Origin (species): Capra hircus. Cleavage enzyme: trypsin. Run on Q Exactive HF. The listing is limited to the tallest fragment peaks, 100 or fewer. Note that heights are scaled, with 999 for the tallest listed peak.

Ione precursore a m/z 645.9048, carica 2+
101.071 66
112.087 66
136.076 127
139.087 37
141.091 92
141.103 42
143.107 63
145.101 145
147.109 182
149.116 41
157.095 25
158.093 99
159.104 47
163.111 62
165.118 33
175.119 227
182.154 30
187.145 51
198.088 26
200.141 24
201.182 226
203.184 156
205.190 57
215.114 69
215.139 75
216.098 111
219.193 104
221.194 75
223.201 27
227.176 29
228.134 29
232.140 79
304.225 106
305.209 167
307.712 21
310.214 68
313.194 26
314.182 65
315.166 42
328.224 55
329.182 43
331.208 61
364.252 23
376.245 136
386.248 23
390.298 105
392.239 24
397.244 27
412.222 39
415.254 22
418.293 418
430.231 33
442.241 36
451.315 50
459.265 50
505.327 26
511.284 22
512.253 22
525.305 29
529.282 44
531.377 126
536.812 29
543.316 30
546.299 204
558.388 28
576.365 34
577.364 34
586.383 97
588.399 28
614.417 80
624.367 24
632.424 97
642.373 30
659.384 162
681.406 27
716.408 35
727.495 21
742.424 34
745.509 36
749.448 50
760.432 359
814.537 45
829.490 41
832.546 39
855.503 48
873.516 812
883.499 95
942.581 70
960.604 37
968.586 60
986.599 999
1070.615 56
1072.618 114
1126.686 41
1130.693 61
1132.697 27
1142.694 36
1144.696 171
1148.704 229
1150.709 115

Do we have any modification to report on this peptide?
Yes, the following: an iTRAQ 8-plex tag on the N-terminus.

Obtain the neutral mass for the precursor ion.
1289.795 Da, where the mass equals 2 times (m/z − 1.00728).

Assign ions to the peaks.
101.071 = imm Q, 112.087 = imm R-17, 158.093 = y1-17, 175.119 = y1, 215.114 = y2-17, 232.140 = y2, 310.214 = int LTL-18, 314.182 = y3-17, 315.166 = int SQV, 328.224 = int LTL, 329.182 = int LSQ, 331.208 = y3, 390.298 = a1, 415.254 = int LTLS, 418.293 = b1, 430.231 = int TLSQ, 442.241 = y4-17, 459.265 = y4, 531.377 = b2, 546.299 = y5, 614.417 = b3-18, 632.424 = b3, 659.384 = y6, 727.495 = b4-18, 742.424 = y7-18, 745.509 = b4, 760.432 = y7, 814.537 = b5-18, 832.546 = b5, 855.503 = y8-18, 873.516 = y8, 942.581 = b6-18, 960.604 = b6

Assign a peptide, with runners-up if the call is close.
[+304.2054]-ILTLSQVGR [high, 99%]